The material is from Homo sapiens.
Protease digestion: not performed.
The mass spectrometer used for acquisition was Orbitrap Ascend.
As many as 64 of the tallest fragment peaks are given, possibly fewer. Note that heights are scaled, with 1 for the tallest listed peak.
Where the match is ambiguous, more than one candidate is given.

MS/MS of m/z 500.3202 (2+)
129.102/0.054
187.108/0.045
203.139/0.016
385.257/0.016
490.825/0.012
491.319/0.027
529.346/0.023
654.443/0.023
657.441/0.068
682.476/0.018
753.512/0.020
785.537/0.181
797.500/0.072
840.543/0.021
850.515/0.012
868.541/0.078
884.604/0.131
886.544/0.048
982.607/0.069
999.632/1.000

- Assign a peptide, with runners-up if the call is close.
  DVKKRAVAL
Reliability: 99%
Also possible: none in contention

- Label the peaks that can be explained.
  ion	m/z
prec	999.632
y7	785.537
y8	884.604
b8	868.541
b7	797.500
y6	657.441
a2	187.108
prec-H2O++	491.319
y5	529.346
a8	840.543
y2	203.139

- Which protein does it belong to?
  Dystonin (DST, Q03001), residues 6032 to 6040.

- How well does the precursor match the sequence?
  The calculated value is m/z 500.3191, and the resulting error is +2.2 ppm.

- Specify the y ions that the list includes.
  y2, y5, y6, y7 and y8.